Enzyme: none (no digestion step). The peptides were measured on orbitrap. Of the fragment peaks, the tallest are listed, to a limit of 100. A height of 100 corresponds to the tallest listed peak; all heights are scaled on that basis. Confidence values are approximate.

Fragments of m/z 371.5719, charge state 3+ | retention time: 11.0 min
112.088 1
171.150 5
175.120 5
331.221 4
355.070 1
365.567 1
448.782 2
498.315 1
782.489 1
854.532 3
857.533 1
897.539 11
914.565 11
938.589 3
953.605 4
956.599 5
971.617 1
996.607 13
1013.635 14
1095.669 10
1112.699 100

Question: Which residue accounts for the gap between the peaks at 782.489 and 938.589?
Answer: It works out to 156.100, which fits arginine (R) (residue mass 156.101).

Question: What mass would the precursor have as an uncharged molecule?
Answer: Multiplying (m/z − 1.00728) by 3 gives a neutral mass of 1111.694 Da.

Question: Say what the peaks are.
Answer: 175.120 is y1 +R, 331.221 is y2 +R, 914.565 is y7, 1013.635 is y8 +V, 782.489 is b7, 938.589 is b8 +R, 897.539 is y7-NH3, 448.782 is y7-H2O 2+, 996.607 is y8-NH3, 498.315 is y8-H2O 2+, 171.150 is a2, 365.567 is precursor-H2O 3+, 1112.699 is precursor, 112.088 is imm(R-NH3)

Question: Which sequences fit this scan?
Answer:
1. VVKRAVERR (98%)

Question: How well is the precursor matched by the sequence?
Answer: Calculated m/z: 371.5719; error: +0.1 ppm.

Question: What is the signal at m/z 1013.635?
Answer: For m/z 1013.635, the assignment is y8: the last 8 residues (VKRAVERR), charge 1+.

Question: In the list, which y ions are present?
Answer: y1, y2, y7 and y8.